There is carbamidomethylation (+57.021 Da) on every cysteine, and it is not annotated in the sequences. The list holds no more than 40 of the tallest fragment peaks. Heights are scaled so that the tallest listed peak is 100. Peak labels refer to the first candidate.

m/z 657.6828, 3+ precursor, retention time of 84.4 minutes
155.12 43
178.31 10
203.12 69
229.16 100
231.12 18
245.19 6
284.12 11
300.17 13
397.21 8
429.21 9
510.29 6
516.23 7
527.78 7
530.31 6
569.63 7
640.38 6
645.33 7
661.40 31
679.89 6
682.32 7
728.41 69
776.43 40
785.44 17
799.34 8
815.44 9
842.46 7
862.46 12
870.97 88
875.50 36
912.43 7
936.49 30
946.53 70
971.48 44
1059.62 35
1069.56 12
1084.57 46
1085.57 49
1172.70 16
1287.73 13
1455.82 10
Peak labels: {"a2+": 203.12, "b2+": 231.12, "internal PAD": 284.12, "internal PADL": 397.21, "internal PADLL": 510.29, "b5+": 516.23, "y10++": 530.31, "y6+": 661.40, "y13++": 679.89, "y14++": 728.41, "y7+": 776.43, "y15++": 785.44, "b8+": 799.34, "y16++": 842.46, "y17-NH3++": 862.46, "y17++": 870.97, "y8+": 875.50, "b9+": 912.43, "y18++": 936.49, "y9+": 946.53, "y10+": 1059.62, "y11+": 1172.70, "y12+": 1287.73, "y14+": 1455.82}
Plausible peptides:
1. VMGNNPADLLAVDSRTGKL (0.99)
PTMs: none; Molecular formula: C83H143N25O28S; Monoisotopic mass: 1970.0255 Da; Mass error: +0.5 ppm; Intensity explained: 62%; Cleavages seen: 13 of 18; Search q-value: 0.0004; Organism: Homo sapiens; Order not shown by the fragments: S14-L19

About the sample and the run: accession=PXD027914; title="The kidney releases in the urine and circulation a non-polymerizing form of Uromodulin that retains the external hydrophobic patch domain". The sample is from Homo sapiens. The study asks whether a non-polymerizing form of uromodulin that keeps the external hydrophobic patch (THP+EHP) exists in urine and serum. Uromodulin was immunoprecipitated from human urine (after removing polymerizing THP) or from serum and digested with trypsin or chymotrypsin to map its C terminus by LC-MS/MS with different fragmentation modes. Experimental condition: method: Orbitrap Fusion Lumos, chymotrypsin digest, EThcD. The peptides result from digestion with chymotrypsin. Fragmentation method: HCD.